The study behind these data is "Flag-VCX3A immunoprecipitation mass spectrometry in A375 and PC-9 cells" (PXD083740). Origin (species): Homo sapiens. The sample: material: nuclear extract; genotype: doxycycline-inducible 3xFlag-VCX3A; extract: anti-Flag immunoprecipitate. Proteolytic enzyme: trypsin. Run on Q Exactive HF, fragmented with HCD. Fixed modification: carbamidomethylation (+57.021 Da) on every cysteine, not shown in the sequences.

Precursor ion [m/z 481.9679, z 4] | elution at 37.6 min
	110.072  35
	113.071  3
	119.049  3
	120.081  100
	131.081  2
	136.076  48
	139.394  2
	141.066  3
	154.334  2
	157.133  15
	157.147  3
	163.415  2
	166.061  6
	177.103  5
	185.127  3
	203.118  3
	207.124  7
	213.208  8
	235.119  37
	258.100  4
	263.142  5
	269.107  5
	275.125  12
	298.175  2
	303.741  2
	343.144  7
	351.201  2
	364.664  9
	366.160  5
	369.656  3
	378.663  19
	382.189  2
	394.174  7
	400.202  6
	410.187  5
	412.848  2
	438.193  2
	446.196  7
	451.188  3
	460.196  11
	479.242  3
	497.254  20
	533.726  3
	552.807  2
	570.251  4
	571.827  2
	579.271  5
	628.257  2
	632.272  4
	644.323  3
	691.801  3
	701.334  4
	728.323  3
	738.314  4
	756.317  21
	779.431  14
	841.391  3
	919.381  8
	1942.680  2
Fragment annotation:
110.072 H immonium
120.081 F immonium
136.076 Y immonium
207.124 PH-CO internal
235.119 PH internal
263.142 y2
269.107 HM internal
275.125 b2
343.144 b6++
366.160 PHM internal
369.656 b7-H2O++
378.663 b7++
382.189 y3-H2O
394.174 b3-H2O
400.202 y3
451.188 b8-H2O++
460.196 b8++
479.242 y4-H2O
497.254 y4
533.726 b9++
628.257 b5
632.272 b12-H2O++
644.323 y5
728.323 a7
756.317 b7
919.381 b8
Putative IDs:
1. HHHTDGAYFGTGFPHML | 99%
Modified residues: none; Formula: C88H117N25O23S; Calculated monoisotopic mass: 1923.8475 Da; Matched intensity: 73%; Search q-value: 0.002; From protein: Casein kinase II subunit beta (CSNK2B, P67870); Position in protein: 151-167; Observed mass: 1923.842 Da; Specificity: one end was not made by the enzyme